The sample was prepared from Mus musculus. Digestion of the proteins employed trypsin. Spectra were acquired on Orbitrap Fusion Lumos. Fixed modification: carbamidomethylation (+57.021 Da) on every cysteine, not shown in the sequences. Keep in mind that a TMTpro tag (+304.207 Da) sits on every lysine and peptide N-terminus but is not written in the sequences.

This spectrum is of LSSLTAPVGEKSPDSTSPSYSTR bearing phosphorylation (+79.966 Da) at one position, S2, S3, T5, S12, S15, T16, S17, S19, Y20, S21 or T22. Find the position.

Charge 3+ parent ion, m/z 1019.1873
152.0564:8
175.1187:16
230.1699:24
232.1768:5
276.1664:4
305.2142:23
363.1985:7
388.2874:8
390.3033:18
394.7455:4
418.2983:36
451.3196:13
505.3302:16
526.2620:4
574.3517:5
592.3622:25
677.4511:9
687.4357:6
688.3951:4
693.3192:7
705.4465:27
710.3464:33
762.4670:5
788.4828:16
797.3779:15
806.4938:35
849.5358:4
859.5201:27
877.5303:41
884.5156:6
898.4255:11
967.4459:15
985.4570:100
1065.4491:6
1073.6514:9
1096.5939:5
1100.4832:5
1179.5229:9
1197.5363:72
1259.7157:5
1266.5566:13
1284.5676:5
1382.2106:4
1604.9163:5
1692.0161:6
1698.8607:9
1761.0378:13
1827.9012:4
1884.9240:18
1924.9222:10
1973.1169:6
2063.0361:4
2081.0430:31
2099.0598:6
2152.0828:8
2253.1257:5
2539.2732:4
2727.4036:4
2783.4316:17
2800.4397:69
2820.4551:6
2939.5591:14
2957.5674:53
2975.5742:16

The modification is located at S12, i.e. LSSLTAPVGEKS[Phospho]PDSTSPSYSTR. Agreement with y9 at 985.4570, y10 at 1100.4832 and y11 at 1197.5363 is found for S12 but not for S15. The signal assigned to y8 at 898.4255, y9 at 985.4570 and y11 at 1197.5363 is compatible with S12 and not with T16. What is seen for y7 at 797.3779, y9 at 985.4570 and y11 at 1197.5363 fits S12 and does not fit S17.

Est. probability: 99%
Identified fragments: 175.1187 (y1); 276.1664 (y2); 305.2142 (whole tag); 363.1985 (y3); 390.3033 (a1); 418.2983 (b1); 505.3302 (b2); 526.2620 (y4); 574.3517 (b3-H2O); 592.3622 (b3); 677.4511 (a4); 687.4357 (b4-H2O); 693.3192 (y6-NH3); 705.4465 (b4); 710.3464 (y6); 788.4828 (b5-H2O); 797.3779 (y7); 806.4938 (b5); 849.5358 (a6); 859.5201 (b6-H2O); 877.5303 (b6); 898.4255 (y8); 967.4459 (y9-H2O); 985.4570 (y9); 1073.6514 (b8); 1100.4832 (y10); 1179.5229 (y11-H2O); 1197.5363 (y11); 1259.7157 (b10); 1266.5566 (y12-H3PO4); 1692.0161 (b11); 1698.8607 (y13-H3PO4); 1761.0378 (b12-H3PO4); 1827.9012 (y14-H3PO4); 1884.9240 (y15-H3PO4); 1973.1169 (b14-H3PO4); 2081.0430 (y17-H3PO4); 2152.0828 (y18-H3PO4); 2253.1257 (y19-H3PO4)